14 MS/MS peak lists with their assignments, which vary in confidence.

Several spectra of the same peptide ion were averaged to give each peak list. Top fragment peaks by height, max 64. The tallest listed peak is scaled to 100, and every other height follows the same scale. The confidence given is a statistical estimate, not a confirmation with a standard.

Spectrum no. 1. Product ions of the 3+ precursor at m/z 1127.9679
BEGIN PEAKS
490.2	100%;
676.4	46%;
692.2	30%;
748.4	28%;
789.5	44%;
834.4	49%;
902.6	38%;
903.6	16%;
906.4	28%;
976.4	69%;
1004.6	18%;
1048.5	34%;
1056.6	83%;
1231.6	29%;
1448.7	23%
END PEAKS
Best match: AHLLQLLLTAPPLIQAQLSEALAAAAASDFPAR (confidence 90%)
Mods: none
Elemental formula: C154H253N41O44
Peak assignments:
BEGIN PEAKS
490.2	100% [y4];
676.4	46% [b6];
692.2	30% [y6];
748.4	28% [b14 2+];
789.5	44% [b7];
834.4	49% [y8];
902.6	38% [b8];
903.6	16% [b8 13C];
906.4	28% [?];
976.4	69% [y10];
1004.6	18% [?];
1048.5	34% [y21-H2O 2+];
1056.6	83% [b10-H2O];
1231.6	29% [y13];
1448.7	23% [?]
END PEAKS

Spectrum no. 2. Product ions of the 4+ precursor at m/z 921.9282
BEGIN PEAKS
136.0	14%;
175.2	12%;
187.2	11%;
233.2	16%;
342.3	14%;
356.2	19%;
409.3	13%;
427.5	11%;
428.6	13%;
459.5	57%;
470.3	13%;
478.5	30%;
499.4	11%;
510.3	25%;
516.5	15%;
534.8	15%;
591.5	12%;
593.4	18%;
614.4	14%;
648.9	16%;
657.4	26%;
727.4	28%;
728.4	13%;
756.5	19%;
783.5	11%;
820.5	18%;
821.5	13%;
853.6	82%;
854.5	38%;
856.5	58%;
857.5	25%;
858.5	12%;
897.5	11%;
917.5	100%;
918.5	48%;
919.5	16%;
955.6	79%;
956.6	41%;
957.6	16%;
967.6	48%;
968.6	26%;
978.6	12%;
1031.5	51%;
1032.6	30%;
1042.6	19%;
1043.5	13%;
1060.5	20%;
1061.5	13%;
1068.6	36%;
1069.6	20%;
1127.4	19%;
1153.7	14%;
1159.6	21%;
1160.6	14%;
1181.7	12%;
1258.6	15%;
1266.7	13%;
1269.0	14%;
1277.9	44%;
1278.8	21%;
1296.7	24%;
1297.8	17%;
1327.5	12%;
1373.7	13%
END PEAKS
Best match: AFHNSGIEVILDVVYNHTN[Deamidated]EADDVNPYM[Oxidation]TSFR (confidence 55%); alternatively AFHNSGIEVILDVVYN[Deamidated]HTNEADDVNPYM[Oxidation]TSFR (confidence 40%); alternatively AFHNSGIEVILDVVYNHTNEADDVN[Deamidated]PYM[Oxidation]TSFR (confidence 5%)
Peak assignments, taking the likeliest candidate:
BEGIN PEAKS
136.0	14% [immonium Y];
175.2	12% [y1];
187.2	11% [?];
233.2	16% [?];
342.3	14% [?];
356.2	19% [b3];
409.3	13% [y3];
427.5	11% [?];
428.6	13% [?];
459.5	57% [y7 2+];
470.3	13% [b4];
478.5	30% [b9 2+];
499.4	11% [?];
510.3	25% [y4];
516.5	15% [y8 2+];
534.8	15% [b10 2+];
591.5	12% [b11 2+];
593.4	18% [?];
614.4	14% [b6];
648.9	16% [b12 2+];
657.4	26% [y5];
727.4	28% [b7];
728.4	13% [b7 13C];
756.5	19% [?];
783.5	11% [?];
820.5	18% [y6];
821.5	13% [?];
853.6	82% [?];
854.5	38% [?];
856.5	58% [b8];
857.5	25% [b8 13C];
858.5	12% [?];
897.5	11% [?];
917.5	100% [y7];
918.5	48% [y7 13C];
919.5	16% [?];
955.6	79% [b9];
956.6	41% [b9 13C];
957.6	16% [?];
967.6	48% [?];
968.6	26% [?];
978.6	12% [?];
1031.5	51% [y8];
1032.6	30% [y8 13C];
1042.6	19% [?];
1043.5	13% [?];
1060.5	20% [?];
1061.5	13% [?];
1068.6	36% [b10];
1069.6	20% [b10 13C];
1127.4	19% [?];
1153.7	14% [a11];
1159.6	21% [?];
1160.6	14% [?];
1181.7	12% [b11];
1258.6	15% [?];
1266.7	13% [?];
1269.0	14% [?];
1277.9	44% [b23 2+];
1278.8	21% [?];
1296.7	24% [b12];
1297.8	17% [b12 13C];
1327.5	12% [?];
1373.7	13% [?]
END PEAKS

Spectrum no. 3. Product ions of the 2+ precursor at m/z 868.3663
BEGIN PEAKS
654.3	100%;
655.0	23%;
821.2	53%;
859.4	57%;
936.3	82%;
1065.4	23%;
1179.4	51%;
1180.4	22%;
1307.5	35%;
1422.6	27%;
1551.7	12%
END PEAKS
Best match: ALEDGADKDEEDSEGR (confidence 90%)
Mods: none
Elemental formula: C67H106N20O34
Peak assignments:
BEGIN PEAKS
654.3	100% [y12 2+ or b7-H2O];
655.0	23% [?];
821.2	53% [y7];
859.4	57% [prec-H2O 2+];
936.3	82% [y8];
1065.4	23% [?];
1179.4	51% [y10];
1180.4	22% [y10 13C];
1307.5	35% [y12];
1422.6	27% [y13];
1551.7	12% [y14]
END PEAKS

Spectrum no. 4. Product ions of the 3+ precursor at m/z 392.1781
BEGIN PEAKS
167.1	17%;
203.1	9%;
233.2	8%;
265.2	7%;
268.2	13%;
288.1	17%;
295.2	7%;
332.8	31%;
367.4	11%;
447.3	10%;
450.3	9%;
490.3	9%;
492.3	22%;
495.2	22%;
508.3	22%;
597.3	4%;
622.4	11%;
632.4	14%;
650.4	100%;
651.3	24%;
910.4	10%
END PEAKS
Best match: DGDKPHEMVF (confidence 90%)
Mods: none
Elemental formula: C51H75N13O17S
Peak assignments:
BEGIN PEAKS
167.1	17% [?];
203.1	9% [?];
233.2	8% [?];
265.2	7% [y2];
268.2	13% [?];
288.1	17% [b3];
295.2	7% [?];
332.8	31% [?];
367.4	11% [?];
447.3	10% [?];
450.3	9% [?];
490.3	9% [?];
492.3	22% [?];
495.2	22% [b5-H2O];
508.3	22% [?];
597.3	4% [?];
622.4	11% [?];
632.4	14% [b6-H2O];
650.4	100% [b6];
651.3	24% [b6 13C];
910.4	10% [b8]
END PEAKS

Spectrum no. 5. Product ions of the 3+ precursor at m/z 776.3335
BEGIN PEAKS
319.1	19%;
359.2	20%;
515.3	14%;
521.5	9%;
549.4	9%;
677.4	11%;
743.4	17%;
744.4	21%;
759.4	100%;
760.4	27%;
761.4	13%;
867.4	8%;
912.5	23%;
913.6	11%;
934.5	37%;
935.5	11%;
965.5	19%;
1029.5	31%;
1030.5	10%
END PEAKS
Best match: ASC[Carbamidomethyl]LM[Oxidation]C[Carbamidomethyl]AYNQVNGVPMC[Carbamidomethyl]AHK (confidence 45%); alternatively ASC[Carbamidomethyl]LMC[Carbamidomethyl]AYNQVNGVPM[Oxidation]C[Carbamidomethyl]AHK (confidence 45%)
Peak assignments, taking the likeliest candidate:
BEGIN PEAKS
319.1	19% [b3];
359.2	20% [?];
515.3	14% [y4];
521.5	9% [?];
549.4	9% [?];
677.4	11% [?];
743.4	17% [y6 or b13 2+];
744.4	21% [?];
759.4	100% [y13 2+];
760.4	27% [?];
761.4	13% [?];
867.4	8% [?];
912.5	23% [?];
913.6	11% [?];
934.5	37% [?];
935.5	11% [?];
965.5	19% [?];
1029.5	31% [?];
1030.5	10% [?]
END PEAKS

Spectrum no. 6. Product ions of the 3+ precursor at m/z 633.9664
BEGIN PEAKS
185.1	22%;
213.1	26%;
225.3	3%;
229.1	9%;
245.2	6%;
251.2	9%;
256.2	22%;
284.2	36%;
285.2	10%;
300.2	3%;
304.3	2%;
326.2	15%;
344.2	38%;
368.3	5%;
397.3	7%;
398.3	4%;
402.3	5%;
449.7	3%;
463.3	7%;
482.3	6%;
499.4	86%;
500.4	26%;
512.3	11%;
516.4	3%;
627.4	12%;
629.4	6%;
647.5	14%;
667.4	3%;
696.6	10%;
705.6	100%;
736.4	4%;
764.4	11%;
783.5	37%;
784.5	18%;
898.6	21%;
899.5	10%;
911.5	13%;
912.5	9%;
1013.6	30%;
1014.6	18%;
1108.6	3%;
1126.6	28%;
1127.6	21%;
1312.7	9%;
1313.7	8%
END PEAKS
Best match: DPMFPWLDDHFPVAGR (confidence 99%)
Mods: none
Elemental formula: C89H122N22O23S
Peak assignments:
BEGIN PEAKS
185.1	22% [a2];
213.1	26% [b2];
225.3	3% [?];
229.1	9% [?];
245.2	6% [?];
251.2	9% [?];
256.2	22% [?];
284.2	36% [?];
285.2	10% [?];
300.2	3% [y8 3+];
304.3	2% [?];
326.2	15% [b3-H2O];
344.2	38% [b3];
368.3	5% [?];
397.3	7% [?];
398.3	4% [?];
402.3	5% [y4];
449.7	3% [y8 2+];
463.3	7% [a4];
482.3	6% [y5-NH3];
499.4	86% [y5];
500.4	26% [y5 13C];
512.3	11% [?];
516.4	3% [?];
627.4	12% [?];
629.4	6% [y6-NH3];
647.5	14% [?];
667.4	3% [?];
696.6	10% [y12-H2O 2+];
705.6	100% [y12 2+];
736.4	4% [?];
764.4	11% [?];
783.5	37% [y7];
784.5	18% [y7 13C];
898.6	21% [y8];
899.5	10% [y8 13C];
911.5	13% [?];
912.5	9% [?];
1013.6	30% [y9];
1014.6	18% [y9 13C];
1108.6	3% [y10-H2O];
1126.6	28% [y10];
1127.6	21% [y10 13C];
1312.7	9% [y11];
1313.7	8% [y11 13C]
END PEAKS

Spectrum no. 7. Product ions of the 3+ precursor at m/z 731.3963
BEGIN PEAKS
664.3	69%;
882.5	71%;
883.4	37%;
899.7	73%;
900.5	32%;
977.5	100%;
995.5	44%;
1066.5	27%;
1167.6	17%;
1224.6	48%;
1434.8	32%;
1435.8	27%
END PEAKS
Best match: ALPLTDM[Oxidation]PLGTAIHNIEITR (confidence 90%)
Mods: oxidation on M7
Elemental formula: C96H162N26O30S
Peak assignments:
BEGIN PEAKS
664.3	69% [?];
882.5	71% [y7];
883.4	37% [y7 13C];
899.7	73% [y16 2+];
900.5	32% [?];
977.5	100% [y8-H2O];
995.5	44% [y8];
1066.5	27% [y9];
1167.6	17% [y10];
1224.6	48% [y11];
1434.8	32% [y13];
1435.8	27% [y13 13C]
END PEAKS

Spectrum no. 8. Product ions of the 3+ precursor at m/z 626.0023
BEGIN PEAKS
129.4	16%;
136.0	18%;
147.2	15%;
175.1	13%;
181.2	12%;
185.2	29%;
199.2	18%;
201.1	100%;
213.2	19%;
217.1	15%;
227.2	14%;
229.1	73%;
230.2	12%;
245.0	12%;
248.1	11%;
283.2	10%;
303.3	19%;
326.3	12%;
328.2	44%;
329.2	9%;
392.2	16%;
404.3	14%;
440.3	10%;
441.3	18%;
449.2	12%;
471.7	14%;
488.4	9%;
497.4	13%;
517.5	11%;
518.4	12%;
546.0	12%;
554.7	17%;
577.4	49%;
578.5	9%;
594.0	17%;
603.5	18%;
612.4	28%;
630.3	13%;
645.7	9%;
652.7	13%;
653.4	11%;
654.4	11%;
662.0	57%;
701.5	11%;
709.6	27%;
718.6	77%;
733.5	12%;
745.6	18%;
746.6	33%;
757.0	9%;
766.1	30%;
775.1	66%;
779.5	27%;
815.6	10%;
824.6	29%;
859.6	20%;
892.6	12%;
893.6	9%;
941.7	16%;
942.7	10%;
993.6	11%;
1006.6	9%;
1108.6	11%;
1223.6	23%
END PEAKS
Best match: DLVILVDDTISDHHRK (confidence 99%)
Mods: none
Elemental formula: C81H134N24O27
Peak assignments:
BEGIN PEAKS
129.4	16% [?];
136.0	18% [?];
147.2	15% [y1];
175.1	13% [?];
181.2	12% [?];
185.2	29% [?];
199.2	18% [?];
201.1	100% [a2];
213.2	19% [?];
217.1	15% [?];
227.2	14% [?];
229.1	73% [b2];
230.2	12% [?];
245.0	12% [?];
248.1	11% [?];
283.2	10% [?];
303.3	19% [y2];
326.3	12% [?];
328.2	44% [b3];
329.2	9% [?];
392.2	16% [?];
404.3	14% [?];
440.3	10% [y3];
441.3	18% [b4];
449.2	12% [?];
471.7	14% [?];
488.4	9% [?];
497.4	13% [y8 2+];
517.5	11% [?];
518.4	12% [?];
546.0	12% [y9-H2O 2+];
554.7	17% [y9 2+];
577.4	49% [y4];
578.5	9% [y4 13C];
594.0	17% [?];
603.5	18% [y10-H2O 2+];
612.4	28% [y10 2+];
630.3	13% [?];
645.7	9% [?];
652.7	13% [?];
653.4	11% [?];
654.4	11% [?];
662.0	57% [y11 2+];
701.5	11% [?];
709.6	27% [?];
718.6	77% [y12 2+];
733.5	12% [?];
745.6	18% [?];
746.6	33% [?];
757.0	9% [?];
766.1	30% [y13-H2O 2+];
775.1	66% [y13 2+];
779.5	27% [y6];
815.6	10% [?];
824.6	29% [y14 2+];
859.6	20% [?];
892.6	12% [y7];
893.6	9% [?];
941.7	16% [?];
942.7	10% [?];
993.6	11% [y8];
1006.6	9% [?];
1108.6	11% [y9];
1223.6	23% [y10]
END PEAKS

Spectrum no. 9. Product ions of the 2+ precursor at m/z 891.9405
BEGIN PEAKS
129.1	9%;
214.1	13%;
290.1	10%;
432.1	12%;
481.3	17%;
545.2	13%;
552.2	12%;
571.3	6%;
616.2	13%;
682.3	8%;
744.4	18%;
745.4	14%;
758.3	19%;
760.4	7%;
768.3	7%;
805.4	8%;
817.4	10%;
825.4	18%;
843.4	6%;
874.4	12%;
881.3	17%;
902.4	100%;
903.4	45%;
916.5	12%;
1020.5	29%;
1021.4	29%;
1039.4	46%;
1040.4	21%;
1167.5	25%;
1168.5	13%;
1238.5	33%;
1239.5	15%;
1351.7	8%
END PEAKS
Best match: AAAM[Oxidation]ALAQHPVVNASC[Carbamidomethyl]R (confidence 90%)
Mods: oxidation on M4 and carbamidomethylation on C16
Elemental formula: C73H123N25O23S2
Peak assignments:
BEGIN PEAKS
129.1	9% [?];
214.1	13% [b3];
290.1	10% [?];
432.1	12% [b5];
481.3	17% [?];
545.2	13% [b6];
552.2	12% [?];
571.3	6% [?];
616.2	13% [b7];
682.3	8% [?];
744.4	18% [b8];
745.4	14% [?];
758.3	19% [?];
760.4	7% [?];
768.3	7% [?];
805.4	8% [y7];
817.4	10% [?];
825.4	18% [?];
843.4	6% [?];
874.4	12% [?];
881.3	17% [b9];
902.4	100% [y8];
903.4	45% [y8 13C];
916.5	12% [?];
1020.5	29% [?];
1021.4	29% [y9-H2O];
1039.4	46% [y9];
1040.4	21% [y9 13C];
1167.5	25% [y10];
1168.5	13% [y10 13C];
1238.5	33% [y11];
1239.5	15% [y11 13C];
1351.7	8% [y12]
END PEAKS

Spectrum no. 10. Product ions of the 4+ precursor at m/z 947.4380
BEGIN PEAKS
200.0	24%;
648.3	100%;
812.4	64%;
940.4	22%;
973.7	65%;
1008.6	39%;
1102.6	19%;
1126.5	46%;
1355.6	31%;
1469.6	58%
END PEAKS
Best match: AGAPVDQTIATLAAHLDQGDC[Carbamidomethyl]IVDGGNEWYENTER (confidence 60%)
Peak assignments:
BEGIN PEAKS
200.0	24% [b3];
648.3	100% [y5];
812.4	64% [?];
940.4	22% [?];
973.7	65% [b20 2+];
1008.6	39% [b11-NH3];
1102.6	19% [?];
1126.5	46% [y8];
1355.6	31% [?];
1469.6	58% [y12]
END PEAKS

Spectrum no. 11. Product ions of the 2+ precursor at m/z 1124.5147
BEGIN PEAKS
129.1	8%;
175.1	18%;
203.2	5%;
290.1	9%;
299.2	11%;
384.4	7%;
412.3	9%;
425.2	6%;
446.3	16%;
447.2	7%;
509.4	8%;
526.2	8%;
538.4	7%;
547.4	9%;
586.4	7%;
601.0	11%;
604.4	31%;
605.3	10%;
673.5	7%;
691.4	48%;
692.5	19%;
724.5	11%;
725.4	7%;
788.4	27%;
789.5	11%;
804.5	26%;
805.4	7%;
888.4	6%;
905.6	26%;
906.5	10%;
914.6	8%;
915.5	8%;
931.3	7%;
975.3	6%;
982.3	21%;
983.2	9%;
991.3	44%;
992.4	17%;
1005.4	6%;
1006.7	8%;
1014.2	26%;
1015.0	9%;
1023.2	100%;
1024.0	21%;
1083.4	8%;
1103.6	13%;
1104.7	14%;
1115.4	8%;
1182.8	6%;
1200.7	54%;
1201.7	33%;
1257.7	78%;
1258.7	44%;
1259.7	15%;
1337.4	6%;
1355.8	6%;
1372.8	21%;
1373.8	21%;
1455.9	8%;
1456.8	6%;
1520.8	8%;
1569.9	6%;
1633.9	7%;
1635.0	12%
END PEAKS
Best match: AMPSGGLN[Deamidated]M[Oxidation]DGPPTTLSGTGVDR (confidence 98%)
Mods: deamidation on N8 and oxidation on M9
Elemental formula: C91H150N26O36S2
Peak assignments:
BEGIN PEAKS
129.1	8% [?];
175.1	18% [a2 or y1];
203.2	5% [b2];
290.1	9% [y2];
299.2	11% [?];
384.4	7% [?];
412.3	9% [?];
425.2	6% [?];
446.3	16% [y4];
447.2	7% [?];
509.4	8% [?];
526.2	8% [?];
538.4	7% [?];
547.4	9% [y5];
586.4	7% [?];
601.0	11% [y12 2+];
604.4	31% [y6];
605.3	10% [y6 13C];
673.5	7% [y7-H2O];
691.4	48% [y7];
692.5	19% [y7 13C];
724.5	11% [?];
725.4	7% [?];
788.4	27% [?];
789.5	11% [?];
804.5	26% [y8];
805.4	7% [y8 13C];
888.4	6% [y9-NH3];
905.6	26% [y9];
906.5	10% [y9 13C];
914.6	8% [?];
915.5	8% [?];
931.3	7% [?];
975.3	6% [?];
982.3	21% [?];
983.2	9% [?];
991.3	44% [b10];
992.4	17% [b10 13C];
1005.4	6% [?];
1006.7	8% [y10];
1014.2	26% [?];
1015.0	9% [?];
1023.2	100% [?];
1024.0	21% [?];
1083.4	8% [?];
1103.6	13% [y11];
1104.7	14% [?];
1115.4	8% [prec-H2O 2+];
1182.8	6% [y12-H2O];
1200.7	54% [y12];
1201.7	33% [y12 13C];
1257.7	78% [y13];
1258.7	44% [y13 13C];
1259.7	15% [?];
1337.4	6% [?];
1355.8	6% [y14-NH3];
1372.8	21% [y14];
1373.8	21% [y14 13C];
1455.9	8% [?];
1456.8	6% [?];
1520.8	8% [?];
1569.9	6% [?];
1633.9	7% [?];
1635.0	12% [y16]
END PEAKS

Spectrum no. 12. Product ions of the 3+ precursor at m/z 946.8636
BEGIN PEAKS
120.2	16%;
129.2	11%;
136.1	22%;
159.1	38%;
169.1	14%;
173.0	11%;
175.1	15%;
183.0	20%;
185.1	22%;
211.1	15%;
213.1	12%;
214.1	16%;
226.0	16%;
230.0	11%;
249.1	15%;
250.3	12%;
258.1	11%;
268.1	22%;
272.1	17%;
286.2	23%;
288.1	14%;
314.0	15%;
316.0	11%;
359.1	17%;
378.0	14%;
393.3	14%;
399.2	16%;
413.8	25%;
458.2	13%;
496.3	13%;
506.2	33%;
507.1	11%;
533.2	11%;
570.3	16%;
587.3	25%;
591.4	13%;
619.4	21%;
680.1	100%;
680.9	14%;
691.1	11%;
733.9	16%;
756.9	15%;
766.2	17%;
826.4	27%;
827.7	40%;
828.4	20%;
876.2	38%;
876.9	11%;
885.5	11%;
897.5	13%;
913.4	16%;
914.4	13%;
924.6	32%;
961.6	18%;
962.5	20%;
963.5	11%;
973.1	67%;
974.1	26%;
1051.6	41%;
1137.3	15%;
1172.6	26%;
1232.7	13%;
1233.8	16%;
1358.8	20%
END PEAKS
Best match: [Acetyl]-AATPLPITSPPPPPTPPLPQPPTAATIR (confidence 90%)
Mods: acetylation on the N-terminus
Elemental formula: C132H212N32O37
Peak assignments:
BEGIN PEAKS
120.2	16% [?];
129.2	11% [?];
136.1	22% [?];
159.1	38% [?];
169.1	14% [?];
173.0	11% [?];
175.1	15% [y1];
183.0	20% [?];
185.1	22% [b2];
211.1	15% [?];
213.1	12% [?];
214.1	16% [?];
226.0	16% [?];
230.0	11% [?];
249.1	15% [?];
250.3	12% [?];
258.1	11% [a3];
268.1	22% [b3-H2O];
272.1	17% [?];
286.2	23% [b3];
288.1	14% [y2];
314.0	15% [?];
316.0	11% [?];
359.1	17% [?];
378.0	14% [?];
393.3	14% [?];
399.2	16% [?];
413.8	25% [y8 2+];
458.2	13% [?];
496.3	13% [b5];
506.2	33% [?];
507.1	11% [?];
533.2	11% [?];
570.3	16% [?];
587.3	25% [?];
591.4	13% [?];
619.4	21% [?];
680.1	100% [y13 2+];
680.9	14% [?];
691.1	11% [?];
733.9	16% [?];
756.9	15% [?];
766.2	17% [?];
826.4	27% [y8];
827.7	40% [y16 2+];
828.4	20% [?];
876.2	38% [y17 2+];
876.9	11% [?];
885.5	11% [b18-H2O 2+];
897.5	13% [?];
913.4	16% [?];
914.4	13% [?];
924.6	32% [y18 2+];
961.6	18% [?];
962.5	20% [?];
963.5	11% [?];
973.1	67% [y19 2+];
974.1	26% [?];
1051.6	41% [y10];
1137.3	15% [?];
1172.6	26% [?];
1232.7	13% [?];
1233.8	16% [?];
1358.8	20% [y13]
END PEAKS

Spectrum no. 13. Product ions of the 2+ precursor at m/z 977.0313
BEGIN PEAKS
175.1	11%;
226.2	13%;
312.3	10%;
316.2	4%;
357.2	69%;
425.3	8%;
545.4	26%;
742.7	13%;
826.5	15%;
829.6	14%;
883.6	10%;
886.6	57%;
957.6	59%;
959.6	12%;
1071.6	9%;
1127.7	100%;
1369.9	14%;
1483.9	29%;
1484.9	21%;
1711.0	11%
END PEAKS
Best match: DQILDQLGLAGAGRPGFPK (confidence 90%)
Mods: none
Elemental formula: C87H141N25O26
Peak assignments:
BEGIN PEAKS
175.1	11% [?];
226.2	13% [b2-H2O];
312.3	10% [?];
316.2	4% [?];
357.2	69% [b3];
425.3	8% [?];
545.4	26% [y5];
742.7	13% [y15 2+];
826.5	15% [b7];
829.6	14% [y8];
883.6	10% [b8];
886.6	57% [y9];
957.6	59% [y10];
959.6	12% [?];
1071.6	9% [?];
1127.7	100% [y12];
1369.9	14% [?];
1483.9	29% [y15];
1484.9	21% [y15 13C];
1711.0	11% [?]
END PEAKS

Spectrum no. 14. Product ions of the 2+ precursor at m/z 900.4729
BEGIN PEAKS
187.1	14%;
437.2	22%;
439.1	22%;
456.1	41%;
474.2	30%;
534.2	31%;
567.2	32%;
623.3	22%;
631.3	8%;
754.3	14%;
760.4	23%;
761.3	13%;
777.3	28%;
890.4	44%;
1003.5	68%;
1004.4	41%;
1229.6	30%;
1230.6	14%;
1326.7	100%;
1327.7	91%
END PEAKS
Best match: EDQTPLILIQDGDSKK (confidence 90%)
Mods: none
Elemental formula: C77H130N20O29
Peak assignments:
BEGIN PEAKS
187.1	14% [?];
437.2	22% [y8-H2O 2+ or y8-NH3 2+];
439.1	22% [?];
456.1	41% [b4-H2O];
474.2	30% [b4];
534.2	31% [y5];
567.2	32% [?];
623.3	22% [?];
631.3	8% [y6-H2O];
754.3	14% [?];
760.4	23% [y7-NH3];
761.3	13% [y7-NH3 13C];
777.3	28% [y7];
890.4	44% [y8];
1003.5	68% [y9];
1004.4	41% [y9 13C];
1229.6	30% [y11];
1230.6	14% [y11 13C];
1326.7	100% [y12];
1327.7	91% [y12 13C]
END PEAKS

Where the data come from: In terms of species, the sample is from Zea mays. How were the ions fragmented? By HCD. Fragment masses are of low resolution, good to about 0.5 m/z.